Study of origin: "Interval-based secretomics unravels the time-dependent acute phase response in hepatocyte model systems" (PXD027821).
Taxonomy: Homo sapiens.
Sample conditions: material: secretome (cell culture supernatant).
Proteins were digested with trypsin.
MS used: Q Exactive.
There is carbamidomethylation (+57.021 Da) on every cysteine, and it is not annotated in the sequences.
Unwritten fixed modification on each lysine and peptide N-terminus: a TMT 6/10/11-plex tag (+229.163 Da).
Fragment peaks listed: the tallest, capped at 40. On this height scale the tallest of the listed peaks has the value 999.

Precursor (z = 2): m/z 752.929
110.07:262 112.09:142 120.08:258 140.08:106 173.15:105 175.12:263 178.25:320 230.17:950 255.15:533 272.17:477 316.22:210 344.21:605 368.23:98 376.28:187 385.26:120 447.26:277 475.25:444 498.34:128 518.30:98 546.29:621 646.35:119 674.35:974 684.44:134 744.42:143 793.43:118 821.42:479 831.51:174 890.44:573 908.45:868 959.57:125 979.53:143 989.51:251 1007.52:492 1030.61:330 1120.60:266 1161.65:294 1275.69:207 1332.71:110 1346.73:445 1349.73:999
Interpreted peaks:
175.12: y1 +R
272.17: y2 +P
385.26: y3 +L
498.34: y4 +L
684.44: y6 +SV
831.51: y7 +F
959.57: y8 +Q
1030.61: y9 +A
1161.65: y10 +M
344.21: b1 +N
475.25: b2 +M
546.29: b3 +A
674.35: b4 +Q
821.42: b5 +F
908.45: b6 +S
1007.52: b7 +V
1120.60: b8 +L
255.15: y2-NH3
368.23: y3-NH3
890.44: b6-H2O
989.51: b7-H2O
316.22: a1
447.26: a2
518.30: a3
646.35: a4
793.43: a5
979.53: a7
744.42: p-NH3^2+
112.09: imm R-NH3
120.08: imm F
230.17: cleaved tag
Interpretation: NMAQFSVLLPR
Certainty: very high
PTMs: only the fixed ones | Molecular formula: C65[13C]4H114N17[15N]O17S | Explained intensity: 80% | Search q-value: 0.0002 | From protein: S-methyl-5'-thioadenosine phosphorylase (MTAP, Q13126) | Location: 272-282 | Species: Homo sapiens